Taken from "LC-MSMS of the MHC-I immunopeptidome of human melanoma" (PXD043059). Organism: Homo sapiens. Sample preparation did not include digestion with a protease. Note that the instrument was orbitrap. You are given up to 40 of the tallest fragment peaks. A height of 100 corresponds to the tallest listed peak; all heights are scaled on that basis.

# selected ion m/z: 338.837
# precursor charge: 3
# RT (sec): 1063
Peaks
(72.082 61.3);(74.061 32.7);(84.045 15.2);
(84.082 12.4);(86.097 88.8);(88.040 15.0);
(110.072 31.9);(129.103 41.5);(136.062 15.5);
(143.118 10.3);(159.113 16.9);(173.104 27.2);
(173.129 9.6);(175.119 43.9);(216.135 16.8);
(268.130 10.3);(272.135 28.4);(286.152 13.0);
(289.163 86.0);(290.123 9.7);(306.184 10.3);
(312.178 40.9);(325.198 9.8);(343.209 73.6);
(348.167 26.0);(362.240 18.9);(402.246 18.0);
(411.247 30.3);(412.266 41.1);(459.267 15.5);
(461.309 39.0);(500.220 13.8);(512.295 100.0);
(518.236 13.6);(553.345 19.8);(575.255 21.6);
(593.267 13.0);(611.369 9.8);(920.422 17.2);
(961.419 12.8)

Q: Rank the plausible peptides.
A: NDSSVTVHR
Match probability: 99%

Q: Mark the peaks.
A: 72.082 imm(V) | 74.061 imm(T) | 88.040 imm(D) | 110.072 imm(H) | 175.119 y1 | 306.184 y5(2+) | 312.178 y2 | 411.247 y3 | 512.295 y4 | 611.369 y5
Likely co-fragmented peptide: RVSPIVSKK, charge 3, m/z 338.55; its peaks: 343.209 b3 | 362.240 y3 | 461.309 y4 | 553.345 b5